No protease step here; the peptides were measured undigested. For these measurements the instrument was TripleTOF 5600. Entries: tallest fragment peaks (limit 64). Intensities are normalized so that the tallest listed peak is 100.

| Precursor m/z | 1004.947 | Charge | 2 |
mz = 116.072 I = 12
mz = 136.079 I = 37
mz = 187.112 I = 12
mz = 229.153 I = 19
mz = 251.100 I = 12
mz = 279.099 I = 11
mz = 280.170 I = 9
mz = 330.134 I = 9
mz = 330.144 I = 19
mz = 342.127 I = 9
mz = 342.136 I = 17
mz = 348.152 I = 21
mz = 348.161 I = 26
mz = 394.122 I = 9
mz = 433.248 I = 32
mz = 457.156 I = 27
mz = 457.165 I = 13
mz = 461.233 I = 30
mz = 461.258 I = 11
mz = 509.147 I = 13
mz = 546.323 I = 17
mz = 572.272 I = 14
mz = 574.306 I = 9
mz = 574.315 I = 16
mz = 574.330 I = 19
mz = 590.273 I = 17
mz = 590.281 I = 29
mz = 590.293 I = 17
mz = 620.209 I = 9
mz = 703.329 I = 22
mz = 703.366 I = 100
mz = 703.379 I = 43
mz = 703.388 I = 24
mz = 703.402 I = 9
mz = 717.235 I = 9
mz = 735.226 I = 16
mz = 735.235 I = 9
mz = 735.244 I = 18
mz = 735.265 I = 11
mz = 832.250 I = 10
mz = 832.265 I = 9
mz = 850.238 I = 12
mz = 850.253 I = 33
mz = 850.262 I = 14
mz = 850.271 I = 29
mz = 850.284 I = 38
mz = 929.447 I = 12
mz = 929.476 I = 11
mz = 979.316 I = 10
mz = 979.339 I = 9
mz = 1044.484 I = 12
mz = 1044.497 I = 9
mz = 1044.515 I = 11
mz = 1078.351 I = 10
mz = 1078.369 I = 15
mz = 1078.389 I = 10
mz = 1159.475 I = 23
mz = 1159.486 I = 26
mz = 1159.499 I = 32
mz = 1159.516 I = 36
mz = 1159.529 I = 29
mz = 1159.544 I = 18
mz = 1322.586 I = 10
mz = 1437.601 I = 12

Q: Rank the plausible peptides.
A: IPSYIEPEDDYDDVEIP
How sure: 99%

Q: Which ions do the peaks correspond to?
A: {"116.072": "y1", "229.153": "y2", "280.170": "b3-18", "330.144": "internal PSY-18", "342.127": "internal PED", "348.152": "internal PSY", "394.122": "internal DDY", "457.156": "internal PEDD", "461.233": "b4", "509.147": "internal DDYD", "574.330": "b5", "590.281": "internal PSYIE", "703.366": "b6", "735.244": "internal PEDDYD", "929.447": "b8", "1044.484": "b9", "1159.516": "b10", "1322.586": "b11", "1437.601": "b12"}